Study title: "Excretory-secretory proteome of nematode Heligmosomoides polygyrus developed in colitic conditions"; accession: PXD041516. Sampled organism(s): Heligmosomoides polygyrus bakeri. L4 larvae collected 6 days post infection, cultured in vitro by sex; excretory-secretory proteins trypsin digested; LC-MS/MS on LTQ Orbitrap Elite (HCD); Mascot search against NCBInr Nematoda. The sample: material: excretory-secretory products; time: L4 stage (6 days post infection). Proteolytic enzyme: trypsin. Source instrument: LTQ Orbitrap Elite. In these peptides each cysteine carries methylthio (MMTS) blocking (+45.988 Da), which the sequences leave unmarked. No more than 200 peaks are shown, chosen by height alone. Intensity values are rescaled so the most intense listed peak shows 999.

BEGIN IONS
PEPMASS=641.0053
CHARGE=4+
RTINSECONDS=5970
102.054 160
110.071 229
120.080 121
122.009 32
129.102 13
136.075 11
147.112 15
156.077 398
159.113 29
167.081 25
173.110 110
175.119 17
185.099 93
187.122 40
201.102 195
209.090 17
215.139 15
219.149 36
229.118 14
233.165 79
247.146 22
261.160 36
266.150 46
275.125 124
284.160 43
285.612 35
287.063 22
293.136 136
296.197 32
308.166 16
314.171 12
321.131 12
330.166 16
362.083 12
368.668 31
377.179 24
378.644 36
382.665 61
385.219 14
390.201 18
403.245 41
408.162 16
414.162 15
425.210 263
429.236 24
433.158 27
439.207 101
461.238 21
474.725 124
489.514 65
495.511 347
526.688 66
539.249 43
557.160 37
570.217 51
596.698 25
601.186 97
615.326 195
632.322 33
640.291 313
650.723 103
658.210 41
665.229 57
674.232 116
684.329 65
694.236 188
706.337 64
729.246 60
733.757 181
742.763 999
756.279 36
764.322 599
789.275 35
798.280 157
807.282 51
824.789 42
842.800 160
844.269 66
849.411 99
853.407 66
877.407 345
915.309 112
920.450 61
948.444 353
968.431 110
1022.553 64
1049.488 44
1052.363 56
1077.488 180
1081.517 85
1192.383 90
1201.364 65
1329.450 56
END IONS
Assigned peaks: 156.077 is y1, 293.136 is y2, 408.162 is y3, 557.160 is y4, 658.210 is y5, 729.246 is y6, 844.269 is y7, 915.309 is y8, 1052.363 is y9, 526.688 is y9^2, 1201.364 is y10, 601.186 is y10^2, 650.723 is y11^2, 694.236 is y12^2, 742.763 is y13^2, 495.511 is y13^3, 807.282 is y14^2, 842.800 is y15^2, 247.146 is b2, 403.245 is b3, 615.326 is b5, 308.166 is b5^2, 764.322 is b6, 382.665 is b6^2, 877.407 is b7, 439.207 is b7^2, 948.444 is b8, 474.725 is b8^2, 1077.488 is b9, 539.249 is b9^2, 275.125 is y2-H2O, 733.757 is y13-H2O^2, 798.280 is y14-H2O^2, 219.149 is a2, 849.411 is a7, 920.450 is a8, 1049.488 is a9, 266.150 is int PSV-H2O, 284.160 is int PSV, 287.063 is int CH, 314.171 is int IAE, 362.083 is int PDC, 433.158 is int PSVC, 570.217 is int PSVCH, 102.054 is E immonium, 110.071 is H immonium, 120.080 is F immonium
Assignment: FVRPDCIAEPSVCHADATCDHH - 0.99
Mods: only the fixed ones; Elemental formula: C104H157N31O33S6; Calculated monoisotopic mass: 2559.9884 Da; Mass error: +1.4 ppm; Bonds covered: 19 of 21; Precursor neutral mass: 2559.992 Da; Specificity: one end was not made by the enzyme